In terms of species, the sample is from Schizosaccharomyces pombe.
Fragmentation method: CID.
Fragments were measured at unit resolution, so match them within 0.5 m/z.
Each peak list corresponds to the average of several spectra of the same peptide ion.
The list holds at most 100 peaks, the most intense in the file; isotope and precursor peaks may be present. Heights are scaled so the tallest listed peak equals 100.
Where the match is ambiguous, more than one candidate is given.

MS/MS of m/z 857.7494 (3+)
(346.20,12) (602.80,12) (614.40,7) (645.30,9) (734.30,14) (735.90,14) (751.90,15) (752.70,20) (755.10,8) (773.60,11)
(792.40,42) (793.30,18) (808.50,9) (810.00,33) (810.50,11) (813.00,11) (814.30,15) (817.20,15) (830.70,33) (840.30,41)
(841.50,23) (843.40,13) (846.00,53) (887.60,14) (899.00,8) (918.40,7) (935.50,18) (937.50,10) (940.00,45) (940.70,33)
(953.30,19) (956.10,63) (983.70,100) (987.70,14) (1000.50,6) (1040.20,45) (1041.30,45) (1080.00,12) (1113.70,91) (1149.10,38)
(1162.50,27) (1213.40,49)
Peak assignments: 645.30 y6, 792.40 y7, 752.70 y14^2+, 810.00 y15^2+, 940.00 y17^2+, 983.70 y18^2+, 1040.20 y19^2+, 1113.70 y20^2+, 1149.10 y21^2+, 346.20 b3, 840.30 b7, 953.30 b8, 817.20 b15^2+, 1213.40 b22^2+, 935.50 b8-H2O, 793.30 y7 M+1
Peptide candidates:
* NC[Carbamidomethyl]AFISFLDPSHATAFFQDAALK	confident
Protein match: Negative regulator of differentiation 1 (nrd1, Q09702) | Location: 150-172 | Taxon: Schizosaccharomyces pombe | Residues the ladder does not order: N1-C2, P10-A15, Q18-L22